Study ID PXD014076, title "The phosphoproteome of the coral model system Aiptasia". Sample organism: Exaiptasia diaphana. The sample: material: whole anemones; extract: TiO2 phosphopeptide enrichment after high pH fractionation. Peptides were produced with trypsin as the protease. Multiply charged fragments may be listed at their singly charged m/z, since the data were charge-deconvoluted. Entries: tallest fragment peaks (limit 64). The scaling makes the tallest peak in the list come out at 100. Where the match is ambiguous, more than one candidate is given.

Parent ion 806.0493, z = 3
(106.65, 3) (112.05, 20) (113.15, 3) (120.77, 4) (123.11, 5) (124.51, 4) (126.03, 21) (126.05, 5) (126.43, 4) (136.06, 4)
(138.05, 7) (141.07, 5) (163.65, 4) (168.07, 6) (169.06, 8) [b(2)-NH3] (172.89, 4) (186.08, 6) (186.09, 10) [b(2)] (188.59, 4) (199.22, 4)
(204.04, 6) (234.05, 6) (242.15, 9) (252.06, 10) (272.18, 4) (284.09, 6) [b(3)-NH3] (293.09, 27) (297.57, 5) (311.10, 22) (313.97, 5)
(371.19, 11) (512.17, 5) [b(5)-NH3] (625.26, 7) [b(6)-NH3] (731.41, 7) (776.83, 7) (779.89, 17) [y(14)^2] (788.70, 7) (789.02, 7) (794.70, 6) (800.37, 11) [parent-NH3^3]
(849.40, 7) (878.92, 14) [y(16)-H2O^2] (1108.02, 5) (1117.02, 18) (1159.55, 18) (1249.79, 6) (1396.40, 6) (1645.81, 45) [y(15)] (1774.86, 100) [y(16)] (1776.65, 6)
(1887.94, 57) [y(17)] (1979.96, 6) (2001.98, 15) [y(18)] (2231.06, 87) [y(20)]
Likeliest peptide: GQDNNLESALLNNTSNERPSDK
Posterior probability: 90%
Mods: none
Molecular formula: C96H158N32O41
Calculated mass: 2415.1262 Da
Precursor mass error: -0.1 ppm
Intensity explained: 54%
Backbone bonds with an ion: 6 of 21
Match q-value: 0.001
Stretches of unproven order: G1-Q2, D3-N4, A9-K22